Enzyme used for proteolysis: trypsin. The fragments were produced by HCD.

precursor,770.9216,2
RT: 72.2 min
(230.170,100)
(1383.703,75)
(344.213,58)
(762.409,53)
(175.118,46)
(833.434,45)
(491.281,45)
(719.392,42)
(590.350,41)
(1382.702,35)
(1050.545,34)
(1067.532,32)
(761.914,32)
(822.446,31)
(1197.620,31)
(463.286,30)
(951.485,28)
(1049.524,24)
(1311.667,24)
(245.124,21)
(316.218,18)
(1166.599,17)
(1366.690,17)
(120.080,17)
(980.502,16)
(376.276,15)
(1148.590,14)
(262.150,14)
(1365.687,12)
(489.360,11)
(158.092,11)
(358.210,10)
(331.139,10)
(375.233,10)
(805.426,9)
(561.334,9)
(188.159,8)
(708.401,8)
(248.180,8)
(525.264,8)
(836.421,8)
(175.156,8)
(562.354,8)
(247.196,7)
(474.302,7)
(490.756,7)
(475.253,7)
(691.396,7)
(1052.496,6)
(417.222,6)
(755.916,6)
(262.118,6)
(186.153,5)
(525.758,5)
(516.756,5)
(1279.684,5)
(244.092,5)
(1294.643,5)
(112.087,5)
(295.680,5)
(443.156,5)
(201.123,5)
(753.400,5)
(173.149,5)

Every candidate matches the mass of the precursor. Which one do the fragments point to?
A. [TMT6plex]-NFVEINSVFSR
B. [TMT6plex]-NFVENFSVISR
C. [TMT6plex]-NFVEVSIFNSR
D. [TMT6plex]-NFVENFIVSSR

The peptide is [TMT6plex]-NFVENFSVISR (B). Matched ions (b and y): 11 for A, 19 for B, 11 for C and 15 for D.

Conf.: very high
Assignments:
m/z 175.118: y1
m/z 262.150: y2
m/z 375.233: y3
m/z 474.302: y4
m/z 561.334: y5
m/z 708.401: y6
m/z 822.446: y7
m/z 951.485: y8
m/z 1050.545: y9
m/z 1197.620: y10
m/z 344.213: b1
m/z 491.281: b2
m/z 590.350: b3
m/z 719.392: b4
m/z 833.434: b5
m/z 980.502: b6
m/z 1067.532: b7
m/z 1166.599: b8
m/z 1279.684: b9
m/z 158.092: y1-NH3
m/z 245.124: y2-NH3
m/z 358.210: y3-NH3
m/z 805.426: y7-NH3
m/z 1049.524: b7-H2O
m/z 1148.590: b8-H2O
m/z 316.218: a1
m/z 463.286: a2
m/z 562.354: a3
m/z 691.396: a4
m/z 761.914: precursor-H2O^2
m/z 762.409: precursor-NH3^2
m/z 201.123: internal IS
m/z 244.092: internal EN
m/z 262.118: internal NF
m/z 112.087: imm. R-NH3
m/z 120.080: imm. F
m/z 230.170: cleaved tag